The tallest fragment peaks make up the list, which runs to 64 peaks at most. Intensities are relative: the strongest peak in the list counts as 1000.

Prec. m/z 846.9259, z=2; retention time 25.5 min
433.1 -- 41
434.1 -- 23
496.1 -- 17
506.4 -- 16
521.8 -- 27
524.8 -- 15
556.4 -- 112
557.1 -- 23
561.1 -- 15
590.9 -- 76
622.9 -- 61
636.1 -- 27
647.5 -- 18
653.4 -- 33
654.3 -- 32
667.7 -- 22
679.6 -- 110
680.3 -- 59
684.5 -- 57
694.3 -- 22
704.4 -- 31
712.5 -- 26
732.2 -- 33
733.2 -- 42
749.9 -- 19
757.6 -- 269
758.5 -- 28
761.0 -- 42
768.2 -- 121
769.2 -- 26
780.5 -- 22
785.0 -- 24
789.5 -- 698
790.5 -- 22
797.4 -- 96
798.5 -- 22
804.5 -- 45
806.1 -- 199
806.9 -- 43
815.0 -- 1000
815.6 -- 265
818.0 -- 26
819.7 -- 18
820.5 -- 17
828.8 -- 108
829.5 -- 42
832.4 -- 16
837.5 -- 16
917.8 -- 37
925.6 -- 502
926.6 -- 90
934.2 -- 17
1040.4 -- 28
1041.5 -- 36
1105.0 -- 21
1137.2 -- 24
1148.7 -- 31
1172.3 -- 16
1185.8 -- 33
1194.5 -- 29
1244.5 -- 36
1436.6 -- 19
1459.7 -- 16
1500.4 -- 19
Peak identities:
| m/z | ion |
|---|---|
| 556.4 | y5 |
| 622.9 | y12²⁺ |
| 653.4 | b6 |
| 679.6 | y13²⁺ |
| 684.5 | y6 |
| 761.0 | y14²⁺ |
| 768.2 | b7 |
| 769.2 | b7 isotope |
| 789.5 | y15²⁺ |
| 797.4 | y7 |
| 798.5 | y7 isotope |
| 925.6 | y9 |
| 926.6 | y9 isotope |
| 1040.4 | y10 |
| 1194.5 | b12 |
| 1244.5 | y12 |
Peptide call: DGYLGM[Oxidation]DGALQGPVKR
Match probability: 0.99
Modified residues: oxidation on M6 | Molecular formula: C72H117N21O24S | Theoretical neutral mass: 1691.8301 Da | Precursor error: +4.2 ppm | Matched intensity: 41% | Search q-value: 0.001 | Source protein: Trans sialidase, putative (Tb05.29K2.440, Q57VW9) | Organism: Trypanosoma brucei | Order taken from the database: G5-M6, G8-A9, P13-R16

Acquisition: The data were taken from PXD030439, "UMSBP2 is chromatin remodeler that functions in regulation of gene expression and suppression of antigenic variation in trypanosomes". Species of origin: Trypanosoma brucei. Conditions of this sample: material: cell lysate; treatment: affinity pull-down with TbUMSBP2 bait; extract: high-salt eluate, SDS-PAGE gel band, tryptic digest. Digestion of the proteins employed trypsin. Acquired on LTQ Orbitrap with CID. The fragment scans are low resolution (about ±0.5 m/z).